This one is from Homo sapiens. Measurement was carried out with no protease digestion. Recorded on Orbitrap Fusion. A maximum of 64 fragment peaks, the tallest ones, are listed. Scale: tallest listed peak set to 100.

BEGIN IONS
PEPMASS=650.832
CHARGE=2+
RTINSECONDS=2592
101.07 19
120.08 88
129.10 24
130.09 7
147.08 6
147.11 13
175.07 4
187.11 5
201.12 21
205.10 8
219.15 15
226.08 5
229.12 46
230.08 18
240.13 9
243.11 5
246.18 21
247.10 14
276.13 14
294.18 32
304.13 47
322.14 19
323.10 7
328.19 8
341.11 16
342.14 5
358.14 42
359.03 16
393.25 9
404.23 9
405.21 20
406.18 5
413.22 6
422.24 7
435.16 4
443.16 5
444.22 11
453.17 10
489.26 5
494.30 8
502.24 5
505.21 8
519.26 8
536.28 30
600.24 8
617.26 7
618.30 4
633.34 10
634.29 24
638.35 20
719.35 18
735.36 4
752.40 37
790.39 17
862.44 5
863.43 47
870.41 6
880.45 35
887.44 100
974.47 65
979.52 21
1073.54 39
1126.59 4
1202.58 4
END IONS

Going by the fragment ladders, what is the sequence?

The neutral mass of the precursor (m/z 650.832, 2+) is 1299.649 Da.

y series, C-terminal residue first, counted from water plus a proton (19.018):
y1 147.11: +128.09 = K
y2 246.18: +99.07 = V
y3 393.25: +147.07 = F
y4 494.30: +101.05 = T
y6 638.35: +144.05 = a gap that may be G + S (this step gives no order)
y7 752.40: +114.05 = N
y8 880.45: +128.05 = Q
y9 979.52: +99.07 = V
y10 1126.59: +147.07 = F
Step from the last y ion to MH+: 174.07 = tentatively S + S

Starting from a proton (1.007), the b series reads from the N-terminus:
b2 175.07: +174.06 = a gap that may be A + C, or S + S (this step gives no order)
b3 322.14: +147.07 = F

Together the steps give [gap 174.06]FVQN[gap 144.05]TFVK, with each open stretch written as its mass.

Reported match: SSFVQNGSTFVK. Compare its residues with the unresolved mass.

Gap 174.06 -> SS (174.064)
Gap 144.05 -> GS (144.053)
Its calculated mass is 1299.646 Da, and the precursor gives 1299.649.

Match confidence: 0.99
Marked peaks: 101.07 -> imm(Q); 120.08 -> imm(F); 129.10 -> y1-H2O+; 130.09 -> y1-NH3+; 147.08 -> a2+; 147.11 -> y1+; 175.07 -> b2+; 246.18 -> y2+; 304.13 -> b3-H2O+; 322.14 -> b3+; 393.25 -> y3+; 494.30 -> y4+; 638.35 -> y6+; 735.36 -> y7-NH3+; 752.40 -> y7+; 862.44 -> y8-H2O+; 863.43 -> y8-NH3+; 880.45 -> y8+; 979.52 -> y9+; 1126.59 -> y10+
Probable second peptide in the scan: VEVSPATERQW (2+), giving 205.10 -> y1+; 229.12 -> b2+; 328.19 -> b3+; 489.26 -> y3+; 618.30 -> y4+; 719.35 -> y5+; 790.39 -> y6+; 887.44 -> y7+; 974.47 -> y8+; 1073.54 -> y9+; 1202.58 -> y10+